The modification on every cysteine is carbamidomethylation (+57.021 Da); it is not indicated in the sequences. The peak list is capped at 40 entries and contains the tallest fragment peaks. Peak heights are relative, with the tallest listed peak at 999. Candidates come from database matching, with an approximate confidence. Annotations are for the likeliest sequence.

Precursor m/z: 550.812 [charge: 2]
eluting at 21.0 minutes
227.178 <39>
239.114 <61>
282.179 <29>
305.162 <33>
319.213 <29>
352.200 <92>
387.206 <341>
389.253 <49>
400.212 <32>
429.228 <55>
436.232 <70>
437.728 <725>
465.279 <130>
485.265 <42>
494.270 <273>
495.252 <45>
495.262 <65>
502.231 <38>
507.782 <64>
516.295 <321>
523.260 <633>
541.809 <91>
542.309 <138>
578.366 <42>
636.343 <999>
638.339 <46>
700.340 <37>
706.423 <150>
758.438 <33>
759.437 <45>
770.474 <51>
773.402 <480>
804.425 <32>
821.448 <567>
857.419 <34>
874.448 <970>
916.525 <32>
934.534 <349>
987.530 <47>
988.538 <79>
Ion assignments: y3 +NFR at 436.23; y4 +S at 523.26; y5 +I at 636.34; y6 +H at 773.40; y6++ at 387.21; y7 +T at 874.45; y7++ at 437.73; y8 +I at 987.53; y8++ at 494.27; b2 +II at 227.18; b4 +TH at 465.28; b5 +I at 578.37; y2-NH3 at 305.16; y7-NH3 at 857.42; y8-H2O++ at 485.27; precursor-H2O++ at 541.81; internal-TH at 239.11
Top candidate: IITHISNFR
Match probability: 99%
Modified residues: none; Formula: C50H81N15O13; Theoretical neutral mass: 1099.6138 Da; Cleavages seen: 6 of 8; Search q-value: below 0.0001

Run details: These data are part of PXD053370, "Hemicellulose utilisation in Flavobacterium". The biological source of the sample is Flavobacterium sp. F52. Experimental condition: material: whole cells; medium: minimal A medium with glucose. Digestion: trypsin. Acquisition instrument: Orbitrap Fusion.